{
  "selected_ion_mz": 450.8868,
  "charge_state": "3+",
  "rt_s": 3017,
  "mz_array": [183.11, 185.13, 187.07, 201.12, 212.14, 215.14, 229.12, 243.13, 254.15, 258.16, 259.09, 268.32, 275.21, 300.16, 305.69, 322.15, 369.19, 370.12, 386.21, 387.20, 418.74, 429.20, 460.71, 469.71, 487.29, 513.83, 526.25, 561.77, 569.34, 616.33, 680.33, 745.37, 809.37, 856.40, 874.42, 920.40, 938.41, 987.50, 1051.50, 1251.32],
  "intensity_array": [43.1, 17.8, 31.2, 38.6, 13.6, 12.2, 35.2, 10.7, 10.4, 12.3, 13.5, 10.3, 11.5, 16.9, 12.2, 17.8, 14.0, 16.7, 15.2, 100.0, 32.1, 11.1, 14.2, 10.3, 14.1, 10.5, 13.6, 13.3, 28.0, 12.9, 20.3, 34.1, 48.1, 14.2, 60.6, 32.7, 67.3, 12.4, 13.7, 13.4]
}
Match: LDAIEEEEM(+15.99)KK
Conf.: firm, 99%
PTMs: oxidation on M9; Chemical formula: C56H95N13O23S; Theoretical neutral mass: 1349.6384 Da; Precursor error: +0.1 ppm; Matched intensity: 51%; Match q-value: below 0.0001; Protein match: Small ribosomal subunit protein uS3 (rpsC, Q8KAH8); Protein positions: 214-224; Taxon: Chlorobaculum tepidum; Residues the ladder does not order: L1-D2, E7-M9
Matched peaks: {"201.12": "a2", "229.12": "b2", "275.21": "y2", "300.16": "b3", "460.71": "y7-H2O^2+", "469.71": "y7^2+", "487.29": "y4-CH4SO", "526.25": "y8^2+", "561.77": "y9^2+", "616.33": "y5-CH4SO", "680.33": "y5", "745.37": "y6-CH4SO", "809.37": "y6", "874.42": "y7-CH4SO", "920.40": "y7-H2O", "938.41": "y7", "987.50": "y8-CH4SO", "1051.50": "y8"}

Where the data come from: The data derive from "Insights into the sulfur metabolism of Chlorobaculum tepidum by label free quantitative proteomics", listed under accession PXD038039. Sampled organism(s): Chlorobaculum tepidum TLS. Experimental condition: material: whole cell lysate; time: 40 hours post incubation. Enzyme used for proteolysis: trypsin. Dissociation method: HCD.